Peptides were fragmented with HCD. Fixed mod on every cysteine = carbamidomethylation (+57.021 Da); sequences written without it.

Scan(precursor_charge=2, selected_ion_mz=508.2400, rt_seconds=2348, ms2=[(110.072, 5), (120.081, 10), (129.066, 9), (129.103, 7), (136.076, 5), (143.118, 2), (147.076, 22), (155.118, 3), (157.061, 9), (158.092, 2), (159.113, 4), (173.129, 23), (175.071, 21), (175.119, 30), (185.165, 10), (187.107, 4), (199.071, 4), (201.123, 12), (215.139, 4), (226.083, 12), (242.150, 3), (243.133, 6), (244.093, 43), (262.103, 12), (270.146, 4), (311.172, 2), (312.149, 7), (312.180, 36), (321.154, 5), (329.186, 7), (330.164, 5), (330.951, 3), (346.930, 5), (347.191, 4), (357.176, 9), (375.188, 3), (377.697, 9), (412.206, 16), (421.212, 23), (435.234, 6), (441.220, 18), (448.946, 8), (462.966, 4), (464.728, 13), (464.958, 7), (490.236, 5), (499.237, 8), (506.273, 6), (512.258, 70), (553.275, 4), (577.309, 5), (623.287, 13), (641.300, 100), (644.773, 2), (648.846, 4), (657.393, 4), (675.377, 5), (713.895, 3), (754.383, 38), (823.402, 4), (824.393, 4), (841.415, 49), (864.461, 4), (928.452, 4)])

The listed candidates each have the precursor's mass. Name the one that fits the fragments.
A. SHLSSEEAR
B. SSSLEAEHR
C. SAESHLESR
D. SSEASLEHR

Answer: B
In terms of matched b and y ions, the counts are 5 for A, 15 for B, 3 for C and 8 for D.

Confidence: strong
Marked peaks:
175.119 y1
312.180 y2
441.220 y3
512.258 y4
641.300 y5
321.154 y5^2
754.383 y6
377.697 y6^2
841.415 y7
421.212 y7^2
928.452 y8
464.728 y8^2
175.071 b2
262.103 b3
375.188 b4
158.092 y1-17
623.287 y5-18
312.149 y5-18^2
823.402 y7-18
824.393 y7-17
412.206 y7-18^2
157.061 b2-18
244.093 b3-18
357.176 b4-18
147.076 a2
347.191 a4
499.237 prec-18^2
173.129 SL-28 internal
201.123 SL internal
215.139 LE-28 internal
243.133 LE internal
330.164 SLE internal
110.072 imm H